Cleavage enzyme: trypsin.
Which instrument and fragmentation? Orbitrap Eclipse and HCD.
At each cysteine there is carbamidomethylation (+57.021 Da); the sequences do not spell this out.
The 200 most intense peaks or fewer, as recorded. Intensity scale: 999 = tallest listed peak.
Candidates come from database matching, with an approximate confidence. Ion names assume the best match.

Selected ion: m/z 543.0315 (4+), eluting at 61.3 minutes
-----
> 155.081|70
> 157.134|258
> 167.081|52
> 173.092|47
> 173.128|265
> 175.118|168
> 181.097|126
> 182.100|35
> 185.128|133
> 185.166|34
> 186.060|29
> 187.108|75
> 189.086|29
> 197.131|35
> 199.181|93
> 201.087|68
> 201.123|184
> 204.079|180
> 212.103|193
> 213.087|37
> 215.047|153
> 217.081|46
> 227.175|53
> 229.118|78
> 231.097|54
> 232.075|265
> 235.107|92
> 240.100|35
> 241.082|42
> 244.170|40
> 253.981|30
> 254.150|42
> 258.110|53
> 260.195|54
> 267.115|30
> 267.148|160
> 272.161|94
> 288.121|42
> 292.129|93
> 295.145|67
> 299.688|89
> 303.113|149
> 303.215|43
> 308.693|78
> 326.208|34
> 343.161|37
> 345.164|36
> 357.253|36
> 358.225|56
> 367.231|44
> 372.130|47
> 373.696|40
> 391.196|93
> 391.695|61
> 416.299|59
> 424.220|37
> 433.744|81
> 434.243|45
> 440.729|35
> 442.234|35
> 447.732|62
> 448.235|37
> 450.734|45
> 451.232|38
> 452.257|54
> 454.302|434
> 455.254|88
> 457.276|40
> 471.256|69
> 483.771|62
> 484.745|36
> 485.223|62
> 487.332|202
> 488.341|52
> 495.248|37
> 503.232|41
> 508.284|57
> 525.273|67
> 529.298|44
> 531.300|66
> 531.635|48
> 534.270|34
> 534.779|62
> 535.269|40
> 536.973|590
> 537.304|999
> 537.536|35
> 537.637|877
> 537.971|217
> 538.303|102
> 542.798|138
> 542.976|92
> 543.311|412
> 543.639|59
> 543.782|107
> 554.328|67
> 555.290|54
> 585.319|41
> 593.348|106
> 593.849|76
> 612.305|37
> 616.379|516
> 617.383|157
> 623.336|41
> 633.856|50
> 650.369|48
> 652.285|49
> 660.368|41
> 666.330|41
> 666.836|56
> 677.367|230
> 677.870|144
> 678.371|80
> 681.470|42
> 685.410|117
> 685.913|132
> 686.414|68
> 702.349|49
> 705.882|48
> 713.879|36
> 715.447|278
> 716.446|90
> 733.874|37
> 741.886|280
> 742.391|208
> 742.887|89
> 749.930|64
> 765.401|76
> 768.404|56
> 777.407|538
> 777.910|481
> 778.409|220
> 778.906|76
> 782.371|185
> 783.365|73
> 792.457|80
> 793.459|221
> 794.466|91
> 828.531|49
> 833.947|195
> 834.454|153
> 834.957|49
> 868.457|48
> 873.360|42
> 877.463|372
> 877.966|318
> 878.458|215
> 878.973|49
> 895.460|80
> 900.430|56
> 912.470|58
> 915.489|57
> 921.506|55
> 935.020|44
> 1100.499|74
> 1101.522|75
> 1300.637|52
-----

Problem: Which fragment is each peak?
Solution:
m/z 204.079: a2
m/z 232.075: b2
m/z 254.150: internal ALS-H2O
m/z 260.195: y2
m/z 272.161: internal ALS
m/z 288.121: internal AES
m/z 303.113: b3
m/z 357.253: y3
m/z 454.302: y4
m/z 485.223: b5-H2O
m/z 503.232: b5
m/z 525.273: y19 4+
m/z 585.319: y16 3+
m/z 633.856: y11 2+
m/z 677.367: y12 2+
m/z 677.870: y12 2+ isotope
m/z 678.371: y12 2+ 2nd isotope
m/z 681.470: y6
m/z 741.886: y13 2+
m/z 742.391: y13 2+ isotope
m/z 742.887: y13 2+ 2nd isotope
m/z 768.404: y14-H2O 2+
m/z 777.407: y14 2+
m/z 777.910: y14 2+ isotope
m/z 778.409: y14 2+ 2nd isotope
m/z 778.906: y14 2+ 3rd isotope
m/z 833.947: y15 2+
m/z 834.454: y15 2+ isotope
m/z 834.957: y15 2+ 2nd isotope
m/z 868.457: y16-H2O 2+
m/z 877.463: y16 2+
m/z 877.966: y16 2+ isotope

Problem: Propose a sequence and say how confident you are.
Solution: ACALSIAESCRPGDKVPPIK
Confidence in the match: confident
Likely also present: QEALKNDLVEALKR [z=3] - y1 175.118, b2 258.110, y2 303.215, y3 416.299, y4 487.332, y5 616.379, y6 715.447, y7 828.531